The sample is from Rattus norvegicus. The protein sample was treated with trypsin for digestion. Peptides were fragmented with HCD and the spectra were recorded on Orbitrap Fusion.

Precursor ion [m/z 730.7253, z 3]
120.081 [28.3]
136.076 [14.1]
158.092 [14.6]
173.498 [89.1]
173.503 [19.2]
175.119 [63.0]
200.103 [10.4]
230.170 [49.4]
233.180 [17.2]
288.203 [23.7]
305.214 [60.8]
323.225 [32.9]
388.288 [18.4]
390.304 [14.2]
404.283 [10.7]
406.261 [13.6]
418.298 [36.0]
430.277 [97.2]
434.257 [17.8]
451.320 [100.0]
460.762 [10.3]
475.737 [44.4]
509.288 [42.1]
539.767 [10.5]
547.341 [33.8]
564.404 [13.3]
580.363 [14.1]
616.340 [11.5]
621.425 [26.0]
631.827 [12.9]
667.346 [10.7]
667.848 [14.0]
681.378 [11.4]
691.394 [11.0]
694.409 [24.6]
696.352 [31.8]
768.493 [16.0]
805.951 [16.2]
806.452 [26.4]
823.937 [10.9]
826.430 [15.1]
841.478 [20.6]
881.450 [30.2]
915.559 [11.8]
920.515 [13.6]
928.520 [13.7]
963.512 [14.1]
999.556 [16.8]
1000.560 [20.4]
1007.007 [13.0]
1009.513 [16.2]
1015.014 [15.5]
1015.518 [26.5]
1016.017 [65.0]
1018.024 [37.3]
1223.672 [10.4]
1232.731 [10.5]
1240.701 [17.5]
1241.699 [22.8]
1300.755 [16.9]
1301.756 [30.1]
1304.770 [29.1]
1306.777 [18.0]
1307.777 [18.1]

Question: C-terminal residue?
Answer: R = arginine.

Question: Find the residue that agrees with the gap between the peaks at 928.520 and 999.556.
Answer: They sit 71.036 apart, and that matches alanine (A) (residue mass 71.037).

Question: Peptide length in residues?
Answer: It contains 17 residues.

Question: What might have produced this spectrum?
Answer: (tmtpro)-C(cam)DRVDQLAAQLADLAAR [high, 99%]

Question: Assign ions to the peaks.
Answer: y1-NH3 (158.092) | y1 (175.119) | whole tag (305.214) | y4 (430.277) | b5++ (475.737) | b6++ (539.767) | y6 (616.340) | b8++ (631.827) | b9++ (667.346) | b9++ 13C (667.848) | y15++ (805.951) | y15++ 13C (806.452) | y9 (928.520) | y10 (999.556) | y10 13C (1000.560) | y12-NH3 (1223.672) | y12 (1240.701) | y12 13C (1241.699)

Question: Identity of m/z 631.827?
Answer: At m/z 631.827: b8++, corresponding to the first 8 residues (CDRVDQLA), charge 2+.

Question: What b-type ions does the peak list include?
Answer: b5, b6, b8 and b9.

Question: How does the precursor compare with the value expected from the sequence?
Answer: Against the calculated m/z of 730.7255, the error is -0.3 ppm.